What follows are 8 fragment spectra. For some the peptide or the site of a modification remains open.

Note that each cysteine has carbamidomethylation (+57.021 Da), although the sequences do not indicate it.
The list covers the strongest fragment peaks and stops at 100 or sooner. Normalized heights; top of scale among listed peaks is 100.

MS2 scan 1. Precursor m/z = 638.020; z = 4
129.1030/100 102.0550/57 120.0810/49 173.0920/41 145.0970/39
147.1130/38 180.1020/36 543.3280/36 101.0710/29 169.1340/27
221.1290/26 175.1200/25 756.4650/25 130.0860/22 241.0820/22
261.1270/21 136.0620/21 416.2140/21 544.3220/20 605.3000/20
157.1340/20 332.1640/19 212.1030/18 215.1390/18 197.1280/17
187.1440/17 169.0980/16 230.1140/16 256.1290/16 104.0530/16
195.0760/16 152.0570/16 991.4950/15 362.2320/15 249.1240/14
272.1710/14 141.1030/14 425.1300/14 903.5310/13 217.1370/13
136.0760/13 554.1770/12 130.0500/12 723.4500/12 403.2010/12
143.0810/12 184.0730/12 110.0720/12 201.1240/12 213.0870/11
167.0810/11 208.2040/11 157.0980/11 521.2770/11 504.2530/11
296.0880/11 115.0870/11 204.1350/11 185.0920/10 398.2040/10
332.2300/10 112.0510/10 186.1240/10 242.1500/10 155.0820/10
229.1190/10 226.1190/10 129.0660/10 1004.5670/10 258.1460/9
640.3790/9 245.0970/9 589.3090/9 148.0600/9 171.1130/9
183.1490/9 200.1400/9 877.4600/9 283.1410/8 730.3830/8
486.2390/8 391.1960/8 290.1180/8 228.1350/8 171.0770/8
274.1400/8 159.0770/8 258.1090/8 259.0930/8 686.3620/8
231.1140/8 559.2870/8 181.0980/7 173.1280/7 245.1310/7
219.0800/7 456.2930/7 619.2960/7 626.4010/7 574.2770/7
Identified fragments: 101.07 (Q immonium); 102.06 (E immonium); 104.05 (M immonium); 129.10 (y1-H2O); 130.09 (y1-NH3); 147.11 (y1); 197.13 (b2-CH4SO); 261.13 (b2); 272.17 (y5^2); 332.16 (b3); 332.23 (y3); 403.20 (b4); 416.21 (y11^3); 486.24 (b5-H2O); 504.25 (b5); 543.33 (y5); 559.29 (y10^2)
Suggested sequence: LM[Oxidation]AATQEES[Phospho]DEEMEDAKPNGKK as its M+2 isotope (0.75); LM[Oxidation]AATQ[Deamidated]EES[Phospho]DEEMEDAKPNGKK as its M+1 isotope (0.05)
Neutral mass: 2548.051 Da (M+2 peak)

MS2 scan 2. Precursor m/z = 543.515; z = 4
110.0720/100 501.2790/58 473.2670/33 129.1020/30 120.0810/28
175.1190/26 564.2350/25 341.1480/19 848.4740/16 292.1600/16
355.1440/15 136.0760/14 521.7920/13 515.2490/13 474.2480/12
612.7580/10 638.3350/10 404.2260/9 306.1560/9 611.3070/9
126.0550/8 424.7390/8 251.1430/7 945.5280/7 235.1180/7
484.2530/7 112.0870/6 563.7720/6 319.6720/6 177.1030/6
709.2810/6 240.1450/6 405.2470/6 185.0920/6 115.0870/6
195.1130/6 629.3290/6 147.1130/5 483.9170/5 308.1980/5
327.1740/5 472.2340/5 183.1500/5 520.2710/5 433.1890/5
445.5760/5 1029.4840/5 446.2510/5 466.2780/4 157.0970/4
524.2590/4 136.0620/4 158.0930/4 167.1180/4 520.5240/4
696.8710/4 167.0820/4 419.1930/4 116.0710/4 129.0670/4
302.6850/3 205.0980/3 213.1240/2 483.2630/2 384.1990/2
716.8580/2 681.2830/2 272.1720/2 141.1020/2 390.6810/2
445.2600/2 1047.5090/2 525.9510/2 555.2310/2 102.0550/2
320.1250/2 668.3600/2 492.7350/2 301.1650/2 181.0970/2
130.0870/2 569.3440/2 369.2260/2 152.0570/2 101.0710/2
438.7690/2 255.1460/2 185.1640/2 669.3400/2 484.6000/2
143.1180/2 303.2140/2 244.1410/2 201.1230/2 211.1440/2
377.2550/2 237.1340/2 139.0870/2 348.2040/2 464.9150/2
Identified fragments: 110.07 (H immonium); 112.09 (R-NH3 immonium); 120.08 (F immonium); 129.10 (VG-CO internal); 157.10 (VG internal); 158.09 (y1-NH3); 167.08 (PS-H2O internal); 167.12 (PP-CO internal); 175.12 (y1); 177.10 (GF-CO internal); 183.15 (PL-CO internal); 185.09 (PS internal); 195.11 (PP internal); 205.10 (GF internal); 211.14 (PL internal); 235.12 (HP internal); 237.13 (HV internal); 244.14 (b2); 251.14 (y5^2); 306.16 (b5-H3PO4^2); 308.20 (PPL internal); 319.67 (y6^2); 320.13 (GFD internal); 327.17 (b3-H3PO4); 348.20 (PLH internal); 355.14 (b5^2); 384.20 (b7-H3PO4^2); 404.23 (y4); 405.25 (PPPL internal); 419.19 (VGFD internal); 424.74 (y8^2); 433.19 (b7^2); 473.27 (y9^2); 474.25 (b4-H3PO4); 483.26 (y5-H2O); 484.25 (y5-NH3); 501.28 (y5); 515.25 (b9-H3PO4^2); 521.79 (y10^2); 555.23 (b9-H2O^2); 563.77 (b10-H3PO4^2); 564.24 (b9^2); 611.31 (b5-H3PO4); 612.76 (b10^2); 638.34 (y6); 681.28 (a5); 709.28 (b5); 848.47 (y8); 945.53 (y9); 1029.48 (b9-H3PO4)
Suggested sequence: SRT[Phospho]FHVGFDPPPLHPSAAR as its M+2 isotope (0.80); S[Phospho]RTFHVGFDPPPLHPSAAR as its M+2 isotope (0.20)
Neutral mass: 2170.031 Da (M+2 peak)

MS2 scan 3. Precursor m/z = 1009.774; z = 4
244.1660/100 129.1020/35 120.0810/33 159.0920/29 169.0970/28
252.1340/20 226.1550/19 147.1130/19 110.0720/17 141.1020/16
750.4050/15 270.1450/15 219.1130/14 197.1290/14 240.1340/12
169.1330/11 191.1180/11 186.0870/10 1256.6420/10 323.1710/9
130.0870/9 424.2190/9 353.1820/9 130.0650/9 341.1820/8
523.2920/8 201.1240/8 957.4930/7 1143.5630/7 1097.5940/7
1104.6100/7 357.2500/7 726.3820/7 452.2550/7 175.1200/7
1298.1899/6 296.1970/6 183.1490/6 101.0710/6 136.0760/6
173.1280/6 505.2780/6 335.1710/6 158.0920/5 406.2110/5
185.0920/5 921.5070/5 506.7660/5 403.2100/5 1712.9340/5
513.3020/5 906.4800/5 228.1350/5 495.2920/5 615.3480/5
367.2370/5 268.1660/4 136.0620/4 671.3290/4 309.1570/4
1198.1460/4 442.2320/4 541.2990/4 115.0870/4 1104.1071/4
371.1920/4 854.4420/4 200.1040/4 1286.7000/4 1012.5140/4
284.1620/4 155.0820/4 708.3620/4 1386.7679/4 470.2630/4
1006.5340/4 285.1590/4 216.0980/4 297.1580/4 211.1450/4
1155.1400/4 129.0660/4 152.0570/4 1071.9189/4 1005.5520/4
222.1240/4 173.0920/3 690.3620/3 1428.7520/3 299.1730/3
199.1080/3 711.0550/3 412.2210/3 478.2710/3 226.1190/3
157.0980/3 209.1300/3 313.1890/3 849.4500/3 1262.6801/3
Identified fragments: 101.07 (Q immonium); 110.07 (H immonium); 129.10 (y1-H2O); 130.09 (y1-NH3); 141.10 (a2); 147.11 (y1); 159.09 (W immonium); 169.10 (b2); 222.12 (b3-H2O); 226.16 (y2-H2O); 240.13 (b3); 244.17 (y2); 252.13 (PAT-H2O internal); 270.15 (PAT internal); 313.19 (a4); 323.17 (b4-H2O); 341.18 (b4); 357.25 (y3); 371.19 (PATT internal); 403.21 (PPAH internal); 412.22 (y11^3); 424.22 (b5-H2O); 442.23 (b5); 470.26 (PATTV internal); 513.30 (a6); 523.29 (b6-H2O); 541.30 (b6); 708.36 (b8-H2O); 726.38 (b8); 750.41 (y14^2); 1006.53 (b11-NH3); 1012.51 (b30^3); 1097.59 (y10)
Suggested sequence: APATTVGQPSLNPLSRPVPIDGSVT[Phospho]PPAHPTADGLWIPK as its M+1 isotope (0.50); APATTVGQPSLNPLSRPVPIDGS[Phospho]VTPPAHPTADGLWIPK as its M+1 isotope (0.15); APATTVGQPSLNPLS[Phospho]RPVPIDGSVTPPAHPTADGLWIPK as its M+1 isotope (0.10); APATTVGQPS[Phospho]LNPLSRPVPIDGSVTPPAHPTADGLWIPK as its M+1 isotope (0.10)
Neutral mass: 4035.067 Da (M+1 peak)

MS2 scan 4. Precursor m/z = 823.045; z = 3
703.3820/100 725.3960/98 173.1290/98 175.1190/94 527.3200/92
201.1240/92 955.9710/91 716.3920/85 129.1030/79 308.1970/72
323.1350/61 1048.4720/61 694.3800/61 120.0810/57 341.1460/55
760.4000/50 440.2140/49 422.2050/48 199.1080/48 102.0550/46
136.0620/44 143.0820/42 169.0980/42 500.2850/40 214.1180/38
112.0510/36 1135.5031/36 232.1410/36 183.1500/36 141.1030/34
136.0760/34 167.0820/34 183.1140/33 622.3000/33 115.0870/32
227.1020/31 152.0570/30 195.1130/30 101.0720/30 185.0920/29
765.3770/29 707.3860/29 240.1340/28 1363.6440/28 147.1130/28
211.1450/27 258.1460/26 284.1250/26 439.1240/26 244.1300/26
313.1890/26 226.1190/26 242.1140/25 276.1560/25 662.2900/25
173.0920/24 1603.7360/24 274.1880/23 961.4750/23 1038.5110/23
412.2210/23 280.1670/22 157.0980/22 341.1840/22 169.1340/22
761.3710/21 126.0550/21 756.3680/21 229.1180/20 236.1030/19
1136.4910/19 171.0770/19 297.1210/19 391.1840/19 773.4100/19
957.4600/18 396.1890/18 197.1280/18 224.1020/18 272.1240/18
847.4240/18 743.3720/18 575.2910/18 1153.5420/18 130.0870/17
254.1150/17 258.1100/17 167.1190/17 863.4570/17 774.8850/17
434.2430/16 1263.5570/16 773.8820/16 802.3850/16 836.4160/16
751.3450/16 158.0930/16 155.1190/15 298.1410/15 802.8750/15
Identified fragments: 101.07 (Q immonium); 102.06 (E immonium); 158.09 (y1-NH3); 175.12 (y1); 258.11 (b3-H3PO4); 439.12 (b4-H2O); 622.30 (y5); 751.35 (y6); 802.39 (y15^2); 955.97 (y18^2); 1048.47 (y9); 1135.50 (y10); 1263.56 (y11); 1603.74 (y15)
Suggested sequence: SS[Phospho]TTVPPLPSGVQSPEAESTMQR as its M+1 isotope (0.35); S[Phospho]STTVPPLPSGVQSPEAESTMQR as its M+1 isotope (0.30); SSTT[Phospho]VPPLPSGVQSPEAESTMQR as its M+1 isotope (0.15); SST[Phospho]TVPPLPSGVQSPEAESTMQR as its M+1 isotope (0.10)
Neutral mass: 2466.113 Da (M+1 peak)

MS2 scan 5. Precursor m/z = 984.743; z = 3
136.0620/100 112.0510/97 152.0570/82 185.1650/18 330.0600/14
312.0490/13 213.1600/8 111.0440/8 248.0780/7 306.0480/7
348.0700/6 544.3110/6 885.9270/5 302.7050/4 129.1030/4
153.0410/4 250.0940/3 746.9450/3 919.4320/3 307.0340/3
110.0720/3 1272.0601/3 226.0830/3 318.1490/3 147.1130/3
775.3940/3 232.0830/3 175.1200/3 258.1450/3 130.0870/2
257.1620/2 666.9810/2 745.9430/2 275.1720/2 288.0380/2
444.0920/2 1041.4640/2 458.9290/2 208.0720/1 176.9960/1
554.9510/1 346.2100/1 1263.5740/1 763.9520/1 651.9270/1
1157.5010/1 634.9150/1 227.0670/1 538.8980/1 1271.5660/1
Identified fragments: no assignments
Suggested sequence: no reliable match
Neutral mass: 2951.207 Da

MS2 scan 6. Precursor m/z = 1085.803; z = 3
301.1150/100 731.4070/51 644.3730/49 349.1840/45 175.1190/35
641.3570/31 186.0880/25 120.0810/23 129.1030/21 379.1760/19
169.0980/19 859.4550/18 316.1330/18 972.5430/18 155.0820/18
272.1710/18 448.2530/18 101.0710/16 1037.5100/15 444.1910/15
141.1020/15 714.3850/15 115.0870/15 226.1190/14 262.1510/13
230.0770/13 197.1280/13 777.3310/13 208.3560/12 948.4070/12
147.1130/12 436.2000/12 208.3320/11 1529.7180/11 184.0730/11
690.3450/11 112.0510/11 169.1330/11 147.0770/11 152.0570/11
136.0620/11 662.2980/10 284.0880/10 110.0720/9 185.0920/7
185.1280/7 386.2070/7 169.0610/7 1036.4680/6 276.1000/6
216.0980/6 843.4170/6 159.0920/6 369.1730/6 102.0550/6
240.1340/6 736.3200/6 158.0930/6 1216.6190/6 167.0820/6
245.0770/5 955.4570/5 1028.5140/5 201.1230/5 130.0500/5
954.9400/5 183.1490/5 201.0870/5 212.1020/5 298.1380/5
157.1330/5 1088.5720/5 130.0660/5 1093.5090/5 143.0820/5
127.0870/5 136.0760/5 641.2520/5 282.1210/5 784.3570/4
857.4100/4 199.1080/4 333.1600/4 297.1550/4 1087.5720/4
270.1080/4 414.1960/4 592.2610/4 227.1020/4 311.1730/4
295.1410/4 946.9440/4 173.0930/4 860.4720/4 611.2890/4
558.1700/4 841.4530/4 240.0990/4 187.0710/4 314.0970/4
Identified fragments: 101.07 (Q immonium); 102.06 (E immonium); 120.08 (F immonium); 127.09 (GP-CO internal); 141.10 (PA-CO internal); 155.08 (GP internal); 158.09 (a2); 159.09 (W immonium); 167.08 (SP-H2O internal); 169.06 (b2-NH3); 169.10 (PA internal); 169.13 (PV-CO internal); 175.12 (y1); 185.09 (SP internal); 186.09 (b2); 187.07 (AD internal); 197.13 (PV internal); 216.10 (QS internal); 230.08 (ND internal); 245.08 (ED internal); 262.15 (y2); 270.11 (DGP internal); 276.10 (M[Oxidation]Q internal); 284.09 (b3-NH3); 301.12 (b3); 316.13 (PAM[Oxidation] internal); 349.18 (y3); 414.20 (b4); 444.19 (PAM[Oxidation]Q internal); 448.25 (y4); 644.37 (y6); 662.30 (PAM[Oxidation]QFA internal); 714.39 (y7-NH3); 731.41 (y7); 841.45 (y8-H2O); 859.46 (y8); 955.46 (y17-H3PO4^2); 972.54 (y9); 1087.57 (y10); 1088.57 (y10 M+1); 1216.62 (y11); 1529.72 (y14-H3PO4)
Suggested sequence: ANDLPAM[Oxidation]QFADGPPWS[Phospho]EDEDLQSPVVSSR as its M+1 isotope (0.95)
PTMs: oxidation on M7 and phosphorylation on S16; Intensity explained: 59%; Neutral mass: 3254.387 Da (M+1 peak)

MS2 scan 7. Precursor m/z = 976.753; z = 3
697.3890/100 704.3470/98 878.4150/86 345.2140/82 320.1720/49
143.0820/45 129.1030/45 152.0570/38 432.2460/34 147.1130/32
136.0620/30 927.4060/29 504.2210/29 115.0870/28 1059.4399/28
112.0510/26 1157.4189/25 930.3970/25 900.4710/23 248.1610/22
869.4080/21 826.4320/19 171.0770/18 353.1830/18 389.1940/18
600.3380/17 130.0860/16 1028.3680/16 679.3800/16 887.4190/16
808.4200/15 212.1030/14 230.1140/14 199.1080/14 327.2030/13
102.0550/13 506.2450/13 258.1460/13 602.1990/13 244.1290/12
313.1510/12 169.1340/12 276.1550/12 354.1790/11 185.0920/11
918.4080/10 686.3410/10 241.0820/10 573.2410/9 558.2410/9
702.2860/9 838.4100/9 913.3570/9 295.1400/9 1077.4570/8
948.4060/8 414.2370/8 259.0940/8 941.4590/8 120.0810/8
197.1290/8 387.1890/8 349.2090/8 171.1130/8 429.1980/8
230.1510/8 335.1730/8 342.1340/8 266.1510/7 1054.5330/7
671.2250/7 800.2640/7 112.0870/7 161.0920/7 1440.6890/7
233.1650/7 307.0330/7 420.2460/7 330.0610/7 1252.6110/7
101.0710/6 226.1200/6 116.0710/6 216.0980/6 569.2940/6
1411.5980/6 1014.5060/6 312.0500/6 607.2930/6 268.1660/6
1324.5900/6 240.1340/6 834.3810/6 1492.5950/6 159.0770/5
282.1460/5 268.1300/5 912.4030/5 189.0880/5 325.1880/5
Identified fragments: 102.06 (E immonium); 115.09 (a2); 129.10 (y1-H2O); 130.09 (y1-NH3); 143.08 (b2); 147.11 (y1); 212.10 (b3-H2O); 230.11 (b3); 258.15 (y2-H2O); 276.16 (y2); 313.15 (b4-H2O); 387.19 (y3-H2O); 429.20 (PTTE internal); 506.25 (y4); 558.24 (PTTEE internal); 607.29 (y5); 686.34 (y6-H2O); 704.35 (y6); 900.47 (y8); 930.40 (y16-H2O^2)
Suggested sequence: AASTNGSDSSATLKASTES[Phospho]T[Phospho]PVPTTEEK as its M+1 isotope (0.30); AASTNGSDSSATLKAST[Phospho]EST[Phospho]PVPTTEEK as its M+1 isotope (0.10); AASTNGSDSSATLKAS[Phospho]TES[Phospho]TPVPTTEEK as its M+1 isotope (0.10); AASTNGSDSSATLKAS[Phospho]TEST[Phospho]PVPTTEEK as its M+1 isotope (0.10)
Neutral mass: 2927.237 Da (M+1 peak)

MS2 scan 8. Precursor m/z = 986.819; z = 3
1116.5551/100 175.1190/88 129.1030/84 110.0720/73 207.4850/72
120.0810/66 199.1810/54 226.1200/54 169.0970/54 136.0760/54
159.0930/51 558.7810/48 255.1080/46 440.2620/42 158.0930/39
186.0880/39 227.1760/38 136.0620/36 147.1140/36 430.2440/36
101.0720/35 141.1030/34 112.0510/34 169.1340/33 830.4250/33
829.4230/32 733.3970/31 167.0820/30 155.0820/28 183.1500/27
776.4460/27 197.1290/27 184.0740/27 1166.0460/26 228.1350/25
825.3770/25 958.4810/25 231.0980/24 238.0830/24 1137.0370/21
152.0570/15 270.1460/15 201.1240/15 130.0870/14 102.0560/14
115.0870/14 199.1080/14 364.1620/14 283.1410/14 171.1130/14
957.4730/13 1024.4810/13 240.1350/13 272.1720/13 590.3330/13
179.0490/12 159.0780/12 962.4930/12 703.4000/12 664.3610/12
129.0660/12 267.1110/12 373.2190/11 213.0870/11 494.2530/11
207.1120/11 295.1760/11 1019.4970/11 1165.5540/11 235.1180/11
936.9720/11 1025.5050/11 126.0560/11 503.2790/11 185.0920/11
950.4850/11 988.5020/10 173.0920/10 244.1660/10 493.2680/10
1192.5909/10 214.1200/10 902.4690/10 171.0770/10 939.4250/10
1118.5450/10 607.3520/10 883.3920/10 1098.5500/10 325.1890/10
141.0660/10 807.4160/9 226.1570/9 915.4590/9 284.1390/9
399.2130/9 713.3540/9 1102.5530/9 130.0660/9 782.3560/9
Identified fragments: 101.07 (Q immonium); 102.06 (E immonium); 110.07 (H immonium); 129.10 (y1-H2O); 130.09 (y1-NH3); 147.11 (y1); 158.09 (a2); 159.09 (y3-H2O^2); 186.09 (b2); 255.11 (b3-H2O); 364.16 (PHE internal); 558.78 (y11^2); 590.33 (PHEIL internal); 807.42 (y8); 958.48 (b10); 1019.50 (y10); 1098.55 (y11-H2O); 1116.56 (y11)
Suggested sequence: NASGSLSELVT[Phospho]PHEILLPPDTSGVQSTK as its M+1 isotope (0.35); NASGS[Phospho]LSELVTPHEILLPPDTSGVQSTK as its M+1 isotope (0.10); NAS[Phospho]GSLSELVTPHEILLPPDTSGVQSTK as its M+1 isotope (0.05); NASGSLS[Phospho]ELVTPHEILLPPDTSGVQSTK as its M+1 isotope (0.05)
Neutral mass: 2957.435 Da (M+1 peak)

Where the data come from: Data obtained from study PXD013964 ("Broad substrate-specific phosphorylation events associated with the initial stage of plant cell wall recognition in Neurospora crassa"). The sample analysed here came from Neurospora crassa. Digestion protease: trypsin. The spectra were recorded on Q Exactive.